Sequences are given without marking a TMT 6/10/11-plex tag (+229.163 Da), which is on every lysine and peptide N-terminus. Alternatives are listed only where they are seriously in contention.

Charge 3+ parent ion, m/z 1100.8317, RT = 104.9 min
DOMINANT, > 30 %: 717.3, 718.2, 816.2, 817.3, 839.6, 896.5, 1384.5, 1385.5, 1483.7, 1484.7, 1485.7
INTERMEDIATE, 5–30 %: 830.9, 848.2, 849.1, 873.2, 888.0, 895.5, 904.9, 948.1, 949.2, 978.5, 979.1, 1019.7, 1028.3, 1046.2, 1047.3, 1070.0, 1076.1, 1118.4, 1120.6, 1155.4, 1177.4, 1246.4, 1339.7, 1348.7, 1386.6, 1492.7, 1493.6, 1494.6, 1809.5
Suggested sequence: TDADSESDNSDNNTIFVQGLGEGVSTDQVG, 60%
Precursor neutral mass: 3299.473 Da
Ion assignments: b6 848.2, y15 1492.7, y15 M+1 1493.6, b20++ 1177.4, b17++ 1028.3, b19++ 1120.6, b16++ 978.5, b15++ 904.9, y12 1118.4, y13 1246.4, y9-H2O 873.2

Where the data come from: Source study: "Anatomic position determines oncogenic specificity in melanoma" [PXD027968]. Organism: Homo sapiens. Recorded for this sample: strain: WM3918; material: melanoma cells; genotype: CRKL overexpression; extract: anti-V5 immunoprecipitation; multiplexed groups: V5-tagged CRKL bait (6 replicates) and untagged CRKL control (5 replicates). Cleaved with trypsin. Tandem mass spectra were obtained on Orbitrap Fusion Lumos by means of CID fragmentation. Expect fragment mass errors of up to 0.5 m/z.